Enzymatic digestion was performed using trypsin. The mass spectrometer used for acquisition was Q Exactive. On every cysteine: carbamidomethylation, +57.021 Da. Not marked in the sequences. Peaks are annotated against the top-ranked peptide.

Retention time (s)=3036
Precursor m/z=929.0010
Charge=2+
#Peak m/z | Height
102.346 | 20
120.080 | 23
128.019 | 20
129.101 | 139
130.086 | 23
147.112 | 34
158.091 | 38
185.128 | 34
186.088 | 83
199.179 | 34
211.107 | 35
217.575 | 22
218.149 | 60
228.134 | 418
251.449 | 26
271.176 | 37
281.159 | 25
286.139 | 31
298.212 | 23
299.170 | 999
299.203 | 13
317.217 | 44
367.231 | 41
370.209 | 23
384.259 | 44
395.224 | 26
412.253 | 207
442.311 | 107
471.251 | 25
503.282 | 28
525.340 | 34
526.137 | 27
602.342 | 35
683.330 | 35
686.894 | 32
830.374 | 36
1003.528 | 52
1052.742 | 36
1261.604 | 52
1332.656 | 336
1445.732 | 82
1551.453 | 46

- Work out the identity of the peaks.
  147.112,y1
218.149,y2
317.217,y3
503.282,y5
602.342,y6
1003.528,y10
1332.656,y13
1445.732,y14
228.134,b2
299.170,b3
412.253,b4
525.340,b5
129.101,y1-18
130.086,y1-17
211.107,b2-17
281.159,b3-18
395.224,b4-17
271.176,a3
384.259,a4
158.091,int(NA-28)
185.128,int(AL)
186.088,int(NA)
286.139,int(DVA)
298.212,int(ALI)

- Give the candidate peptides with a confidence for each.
  * INALIAEETGKDVADVAK (confidence 99%)

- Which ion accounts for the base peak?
  That's b3 at m/z 299.170, in other words the first 3 residues (INA), charge 1+.

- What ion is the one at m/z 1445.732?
  m/z 1445.732 corresponds to y14, i.e. the last 14 residues (IAEETGKDVADVAK), charge 1+.

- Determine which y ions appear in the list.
  y1, y2, y3, y5, y6, y10, y13 and y14.